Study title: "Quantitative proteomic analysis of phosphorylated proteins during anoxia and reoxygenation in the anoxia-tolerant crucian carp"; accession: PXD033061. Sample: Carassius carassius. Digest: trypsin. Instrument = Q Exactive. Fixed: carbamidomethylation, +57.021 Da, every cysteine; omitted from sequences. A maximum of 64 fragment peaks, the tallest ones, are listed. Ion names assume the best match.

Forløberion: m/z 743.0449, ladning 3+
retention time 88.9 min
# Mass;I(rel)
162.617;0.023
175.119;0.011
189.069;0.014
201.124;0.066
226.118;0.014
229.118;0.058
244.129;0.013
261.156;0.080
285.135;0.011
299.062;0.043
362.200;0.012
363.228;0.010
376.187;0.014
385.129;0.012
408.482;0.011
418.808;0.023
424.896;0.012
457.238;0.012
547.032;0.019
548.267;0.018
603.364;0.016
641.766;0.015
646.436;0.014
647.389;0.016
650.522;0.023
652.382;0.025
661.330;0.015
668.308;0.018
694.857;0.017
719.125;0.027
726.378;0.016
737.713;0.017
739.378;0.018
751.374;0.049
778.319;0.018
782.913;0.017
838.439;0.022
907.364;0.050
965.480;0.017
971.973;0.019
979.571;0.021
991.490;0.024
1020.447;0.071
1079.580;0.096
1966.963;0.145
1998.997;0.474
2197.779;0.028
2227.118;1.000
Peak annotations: 201.12 [a2], 229.12 [b2], 244.13 [y2-NH3], 261.16 [y2], 376.19 [y3], 548.27 [y5], 778.32 [y7], 782.91 [b13 2+], 838.44 [b7], 907.36 [y8], 991.49 [y17-NH3 2+], 1020.45 [y9], 1079.58 [b9], 1966.96 [b17], 1999.00 [y17], 2227.12 [p]
Proposed peptide: VEPLRNELQKLEDDATDNK - near certain, 99%
Modified residues: none
Molecular formula: C93H155N27O36
Theoretical neutral mass: 2226.1128 Da
Error: +0.0 ppm
Share of listed intensity explained: 78%
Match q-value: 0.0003
Protein match: Cytoplasmic dynein 1 heavy chain 1 (LOC113098458, A0A6P6PDZ4)
Neutral mass: 2226.113 Da